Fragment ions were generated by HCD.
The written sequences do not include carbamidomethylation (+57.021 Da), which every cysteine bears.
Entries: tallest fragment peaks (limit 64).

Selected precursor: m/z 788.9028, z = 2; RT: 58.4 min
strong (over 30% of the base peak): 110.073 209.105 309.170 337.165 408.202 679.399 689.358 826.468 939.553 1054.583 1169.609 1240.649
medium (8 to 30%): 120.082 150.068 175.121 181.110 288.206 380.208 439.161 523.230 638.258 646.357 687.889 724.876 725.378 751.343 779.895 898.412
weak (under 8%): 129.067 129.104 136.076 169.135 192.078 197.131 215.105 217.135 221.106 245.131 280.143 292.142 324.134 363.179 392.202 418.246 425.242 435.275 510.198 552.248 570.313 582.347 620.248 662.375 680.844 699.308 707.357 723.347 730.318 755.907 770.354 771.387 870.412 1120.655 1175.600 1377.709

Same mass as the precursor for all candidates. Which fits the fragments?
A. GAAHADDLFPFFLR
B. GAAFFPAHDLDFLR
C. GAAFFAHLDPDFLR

Answer: A, GAAHADDLFPFFLR.

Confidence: 99%
Interpreted peaks: 175.121 (y1), 288.206 (y2), 435.275 (y3), 582.347 (y4), 679.399 (y5), 826.468 (y6), 939.553 (y7), 1054.583 (y8), 1169.609 (y9), 1240.649 (y10), 1377.709 (y11), 689.358 (y11^2+), 724.876 (y12^2+), 129.067 (b2), 337.165 (b4), 408.202 (b5), 523.230 (b6), 638.258 (b7), 751.343 (b8), 898.412 (b9), 418.246 (y3-NH3), 662.375 (y5-NH3), 680.844 (y11-NH3^2+), 620.248 (b7-H2O), 309.170 (a4), 380.208 (a5), 723.347 (a8), 870.412 (a9), 779.895 (prec-H2O^2+), 181.110 (internal AH-CO), 209.105 (internal AH), 217.135 (internal FP-CO), 245.131 (internal FP), 280.143 (internal AAH), 324.134 (internal HAD), 392.202 (internal FPF), 439.161 (internal HADD), 110.073 (H immonium), 120.082 (F immonium), 725.378 (y12^2+ iso1)